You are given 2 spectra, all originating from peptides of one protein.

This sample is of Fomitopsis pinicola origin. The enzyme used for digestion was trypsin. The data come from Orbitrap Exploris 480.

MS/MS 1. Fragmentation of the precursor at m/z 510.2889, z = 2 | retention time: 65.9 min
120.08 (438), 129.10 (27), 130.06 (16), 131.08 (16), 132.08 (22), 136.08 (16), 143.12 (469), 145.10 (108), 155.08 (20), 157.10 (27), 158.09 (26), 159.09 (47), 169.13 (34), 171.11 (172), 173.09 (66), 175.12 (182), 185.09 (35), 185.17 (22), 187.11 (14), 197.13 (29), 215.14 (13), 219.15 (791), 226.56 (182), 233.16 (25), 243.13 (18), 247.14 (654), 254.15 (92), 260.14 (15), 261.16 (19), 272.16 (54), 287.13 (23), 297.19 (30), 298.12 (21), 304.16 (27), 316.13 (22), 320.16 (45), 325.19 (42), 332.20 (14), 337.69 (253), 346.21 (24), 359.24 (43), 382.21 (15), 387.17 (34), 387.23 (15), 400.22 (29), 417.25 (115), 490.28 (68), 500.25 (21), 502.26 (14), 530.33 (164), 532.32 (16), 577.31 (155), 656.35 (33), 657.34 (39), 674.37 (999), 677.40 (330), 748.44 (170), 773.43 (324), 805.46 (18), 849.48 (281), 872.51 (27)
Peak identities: 175.12 y1 +R, 359.24 y3 +AL, 490.28 y4 +M, 577.31 y5 +S, 674.37 y6 +P, 337.69 y6++, 773.43 y7 +V, 387.23 y7++, 872.51 y8 +V, 247.14 b2 +FV, 346.21 b3 +V, 158.09 y1-NH3, 656.35 y6-H2O, 657.34 y6-NH3, 219.15 a2, 157.10 int(PS-CO), 169.13 int(VP-CO), 185.09 int(PS), 197.13 int(VP), 298.12 int(PSM-H2O), 316.13 int(PSM), 387.17 int(PSMA), 500.25 int(PSMAL), 120.08 imm. F
Candidate sequences: {"FVVPSMALR": "firm, 99%"}
Looks chimeric with: GITAFIIER, charge 2, m/z 510.30; its peaks: 171.11 b2, 272.16 b3, 304.16 y2, 417.25 y3, 530.33 y4, 677.40 y5, 748.44 y6, 849.48 y7

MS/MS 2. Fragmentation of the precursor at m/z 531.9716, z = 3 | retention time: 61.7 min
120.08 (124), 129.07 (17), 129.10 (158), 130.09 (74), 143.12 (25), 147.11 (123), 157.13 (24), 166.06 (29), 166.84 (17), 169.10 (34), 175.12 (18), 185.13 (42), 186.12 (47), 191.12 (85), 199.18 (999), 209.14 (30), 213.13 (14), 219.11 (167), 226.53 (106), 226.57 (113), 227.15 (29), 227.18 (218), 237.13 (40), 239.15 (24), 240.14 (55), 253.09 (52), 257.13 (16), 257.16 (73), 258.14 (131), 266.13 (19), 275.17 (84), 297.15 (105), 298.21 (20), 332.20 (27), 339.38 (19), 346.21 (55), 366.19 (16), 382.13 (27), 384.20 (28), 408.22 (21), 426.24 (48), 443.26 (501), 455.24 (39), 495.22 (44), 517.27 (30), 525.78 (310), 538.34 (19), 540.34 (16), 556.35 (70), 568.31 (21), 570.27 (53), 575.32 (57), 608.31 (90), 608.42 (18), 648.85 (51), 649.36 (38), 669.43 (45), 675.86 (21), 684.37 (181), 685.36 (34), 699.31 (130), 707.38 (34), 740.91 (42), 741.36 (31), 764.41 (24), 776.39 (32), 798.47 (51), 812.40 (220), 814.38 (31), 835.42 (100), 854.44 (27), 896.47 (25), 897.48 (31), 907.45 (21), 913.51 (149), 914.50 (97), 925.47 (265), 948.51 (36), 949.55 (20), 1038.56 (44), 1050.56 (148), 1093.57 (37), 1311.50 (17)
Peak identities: 147.11 y1 +K, 275.17 y2 +Q, 346.21 y3 +A, 443.26 y4 +P, 556.35 y5 +L, 669.43 y6 +I, 798.47 y7 +E, 913.51 y8 +D, 1050.56 y9 +H, 525.78 y9++, 575.32 y10++ +V, 648.85 y11++ +F, 684.37 y12++ +A, 740.91 y13++ +I, 227.18 b2 +LI, 298.21 b3 +A, 925.47 b8, 1038.56 b9 +I, 129.10 y1-H2O, 130.09 y1-NH3, 257.16 y2-H2O, 258.14 y2-NH3, 426.24 y4-NH3, 896.47 y8-NH3, 517.27 y9-NH3++, 675.86 y12-NH3++, 199.18 a2, 897.48 a8, 157.13 int(IA-CO), 169.10 int(PA), 185.13 int(IA), 191.12 int(AF-CO), 209.14 int(VH-CO), 219.11 int(AF), 237.13 int(VH), 253.09 int(HD), 297.15 int(PAQ), 332.20 int(IAF), 382.13 int(HDE), 384.20 int(FVH), 455.24 int(AFVH), 495.22 int(HDEI), 120.08 imm. F
Candidate sequences: {"LIAFVHDEILPAQK": "firm, 99%"}

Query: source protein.
Acyl-CoA dehydrogenase NM domain-like protein (FOMPIDRAFT_1022729, S8FX83, Fomitopsis schrenkii).

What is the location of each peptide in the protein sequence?
LIAFVHDEILPAQK (33-46), FVVPSMALR (366-374).

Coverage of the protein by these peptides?
That is 23 of 453 residues, so 5%.